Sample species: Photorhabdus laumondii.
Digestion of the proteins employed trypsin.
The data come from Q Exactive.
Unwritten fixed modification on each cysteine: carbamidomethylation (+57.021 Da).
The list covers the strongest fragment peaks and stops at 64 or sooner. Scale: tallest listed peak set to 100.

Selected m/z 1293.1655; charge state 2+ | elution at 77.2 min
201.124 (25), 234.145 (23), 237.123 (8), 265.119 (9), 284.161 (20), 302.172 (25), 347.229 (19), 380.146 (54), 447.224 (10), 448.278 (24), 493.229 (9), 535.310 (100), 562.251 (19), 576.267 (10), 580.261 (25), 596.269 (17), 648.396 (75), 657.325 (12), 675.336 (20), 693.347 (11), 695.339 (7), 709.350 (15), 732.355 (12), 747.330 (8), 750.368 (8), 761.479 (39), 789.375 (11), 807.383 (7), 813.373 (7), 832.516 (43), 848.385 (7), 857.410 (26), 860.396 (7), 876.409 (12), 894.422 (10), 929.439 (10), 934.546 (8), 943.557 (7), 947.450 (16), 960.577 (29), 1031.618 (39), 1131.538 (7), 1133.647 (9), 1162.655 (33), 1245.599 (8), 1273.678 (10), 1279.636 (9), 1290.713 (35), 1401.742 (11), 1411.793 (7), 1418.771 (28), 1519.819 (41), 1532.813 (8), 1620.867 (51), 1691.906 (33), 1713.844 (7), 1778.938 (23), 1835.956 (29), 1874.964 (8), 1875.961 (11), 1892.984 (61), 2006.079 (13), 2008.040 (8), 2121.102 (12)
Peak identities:
  234.145 y2
  347.229 y3
  448.278 y4
  535.310 y5
  648.396 y6
  761.479 y7
  832.516 y8
  960.577 y9
  1031.618 y10
  1162.655 y11
  1290.713 y12
  1418.771 y13
  1519.819 y14
  1620.867 y15
  1691.906 y16
  1778.938 y17
  1835.956 y18
  1892.984 y19
  2006.079 y20
  2121.102 y21
  201.124 b2
  302.172 b3
  580.261 b5
  693.347 b6
  750.368 b7
  807.383 b8
  894.422 b9
  943.557 y9-NH3
  1273.678 y12-NH3
  1401.742 y13-NH3
  1874.964 y19-H2O
  1875.961 y19-NH3
  284.161 b3-H2O
  447.224 b4-H2O
  562.251 b5-H2O
  675.336 b6-H2O
  732.355 b7-H2O
  789.375 b8-H2O
  876.409 b9-H2O
  947.450 b10-H2O
  237.123 int TY-CO
  265.119 int TY
  380.146 int TYD
  493.229 int TYDL
Best match: TVTYDLGGSATTQQMAQAIISTLSK [99%]
Modified residues: none
Molecular formula: C110H185N29O40S
Precursor error: +4.3 ppm
Intensity explained: 85%
Bonds covered: 22 of 24
Protein match: Isocitrate/isopropylmalate dehydrogenase family protein (GPY51_18835, A0A6L9JSR8)
Residues: 340-364
Protein's organism: Photorhabdus laumondii